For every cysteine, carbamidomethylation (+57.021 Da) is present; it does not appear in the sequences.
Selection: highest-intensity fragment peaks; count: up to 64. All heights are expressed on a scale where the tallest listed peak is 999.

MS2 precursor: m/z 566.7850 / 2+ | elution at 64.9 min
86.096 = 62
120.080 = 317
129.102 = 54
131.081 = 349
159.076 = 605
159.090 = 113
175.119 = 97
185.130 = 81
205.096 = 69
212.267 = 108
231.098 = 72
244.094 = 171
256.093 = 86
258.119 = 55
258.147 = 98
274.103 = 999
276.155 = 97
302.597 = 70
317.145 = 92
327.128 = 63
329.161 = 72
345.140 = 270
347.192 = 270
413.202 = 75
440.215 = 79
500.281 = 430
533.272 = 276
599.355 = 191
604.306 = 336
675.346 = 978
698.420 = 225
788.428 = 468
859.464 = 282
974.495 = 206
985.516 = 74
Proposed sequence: TGDALAAWAEK
Match confidence: almost certain, 99%
Not ruled out: nothing close
Molecular formula: C50H77N13O17
Calculated mass: 1131.5560 Da
Precursor mass error: -0.5 ppm
Matched intensity: 77%
Measured neutral mass: 1131.555 Da
Annotation: 86.096 [imm. L/I], 129.102 [y1-H2O], 131.081 [a2], 159.076 [b2], 159.090 [imm. W], 185.130 [internal-AL], 244.094 [internal-GDA], 256.093 [b3-H2O], 258.147 [y2-H2O], 274.103 [b3], 276.155 [y2], 317.145 [a4], 327.128 [b4-H2O], 329.161 [internal-AAW], 345.140 [b4], 347.192 [y3], 440.215 [b5-H2O], 533.272 [y4], 604.306 [y5], 675.346 [y6], 788.428 [y7], 859.464 [y8], 974.495 [y9]

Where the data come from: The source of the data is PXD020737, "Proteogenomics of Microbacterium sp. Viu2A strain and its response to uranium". Sampled organism(s): Microbacterium sp. Sample conditions: strain: Viu2A. Peptides were generated by digestion with trypsin. These spectra were measured on Q Exactive HF.